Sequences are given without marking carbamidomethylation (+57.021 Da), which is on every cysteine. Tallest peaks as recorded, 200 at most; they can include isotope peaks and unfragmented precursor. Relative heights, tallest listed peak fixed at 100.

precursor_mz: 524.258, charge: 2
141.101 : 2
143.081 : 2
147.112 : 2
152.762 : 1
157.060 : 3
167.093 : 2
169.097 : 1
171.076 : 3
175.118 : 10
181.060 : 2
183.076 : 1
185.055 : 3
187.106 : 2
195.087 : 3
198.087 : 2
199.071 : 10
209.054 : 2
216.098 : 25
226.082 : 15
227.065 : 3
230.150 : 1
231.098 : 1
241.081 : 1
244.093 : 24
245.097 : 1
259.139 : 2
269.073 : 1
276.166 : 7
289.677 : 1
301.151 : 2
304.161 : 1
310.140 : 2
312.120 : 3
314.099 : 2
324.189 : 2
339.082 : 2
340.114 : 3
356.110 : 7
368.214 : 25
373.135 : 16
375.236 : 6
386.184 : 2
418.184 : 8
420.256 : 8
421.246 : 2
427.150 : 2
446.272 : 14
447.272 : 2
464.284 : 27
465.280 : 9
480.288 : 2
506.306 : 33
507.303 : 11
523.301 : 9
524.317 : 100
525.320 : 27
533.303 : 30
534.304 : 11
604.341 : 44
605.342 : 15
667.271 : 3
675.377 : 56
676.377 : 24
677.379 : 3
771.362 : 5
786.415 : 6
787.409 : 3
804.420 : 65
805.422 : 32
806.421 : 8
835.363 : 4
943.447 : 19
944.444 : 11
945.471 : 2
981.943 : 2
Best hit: NEEAASAVTR
Confidence: 99%
Modifications: none
Intensity explained: 54%
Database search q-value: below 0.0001
Protein: Ethanolamine utilization protein EutJ (B9G79_02545, A0A1Z3N4X3)
Residues: 77-86
Organism: Bdellovibrio bacteriovorus
Neutral mass: 1046.501 Da
Fragment annotation: 804.420 y8; 675.377 y7; 604.341 y6; 805.422 y8+i; 533.303 y5; 216.098 a2; 676.377 y7+i; 244.093 b2; 373.135 b3; 605.342 y6+i; 226.082 b2-H2O; 446.272 y4; 534.304 y5+i; 175.118 y1; 806.421 y8+2i; 356.110 b3-NH3; 276.166 y2; 375.236 y3; 786.415 y8-H2O; 227.065 b2-NH3; 677.379 y7+2i; 301.151 internal AASA; 447.272 y4+i; 427.150 b4-NH3; 259.139 y2-NH3; 143.081 internal AA; 245.097 b2+i

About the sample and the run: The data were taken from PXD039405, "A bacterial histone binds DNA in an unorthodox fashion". Enzyme: trypsin. Fragmentation | HCD.